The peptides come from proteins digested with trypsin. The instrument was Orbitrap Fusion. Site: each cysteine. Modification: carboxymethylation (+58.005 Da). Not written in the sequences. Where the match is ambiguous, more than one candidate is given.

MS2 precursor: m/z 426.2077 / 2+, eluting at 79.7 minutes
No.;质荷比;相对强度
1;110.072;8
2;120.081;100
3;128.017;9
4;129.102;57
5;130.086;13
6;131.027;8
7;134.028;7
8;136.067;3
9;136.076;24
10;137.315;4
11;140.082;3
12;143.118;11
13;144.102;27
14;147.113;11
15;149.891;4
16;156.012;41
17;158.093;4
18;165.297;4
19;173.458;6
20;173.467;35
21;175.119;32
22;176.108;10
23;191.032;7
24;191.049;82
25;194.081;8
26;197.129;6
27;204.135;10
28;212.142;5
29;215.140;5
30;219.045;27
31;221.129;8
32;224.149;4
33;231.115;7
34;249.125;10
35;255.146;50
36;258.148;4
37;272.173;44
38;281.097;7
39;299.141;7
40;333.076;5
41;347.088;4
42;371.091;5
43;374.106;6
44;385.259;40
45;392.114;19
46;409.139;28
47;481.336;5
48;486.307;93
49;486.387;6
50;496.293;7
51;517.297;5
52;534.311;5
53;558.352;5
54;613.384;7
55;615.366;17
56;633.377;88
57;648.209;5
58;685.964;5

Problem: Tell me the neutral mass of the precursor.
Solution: 850.401 Da [(m/z − 1.00728) × 2].

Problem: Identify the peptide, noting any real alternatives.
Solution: GCFTLPR
Match confidence: 0.99

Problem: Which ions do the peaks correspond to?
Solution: 120.081 [immonium F], 486.307 [y4], 633.377 [y5], 191.049 [a2], 255.146 [y2-NH3], 272.173 [y2], 385.259 [y3], 175.119 [y1], 219.045 [b2], 615.366 [y5-H2O], 249.125 [internal FT], 221.129 [internal FT-CO], 231.115 [internal FT-H2O], 197.129 [internal TL-H2O], 215.140 [internal TL], 158.093 [y1-NH3]

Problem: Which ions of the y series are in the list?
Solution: y1, y2, y3, y4 and y5.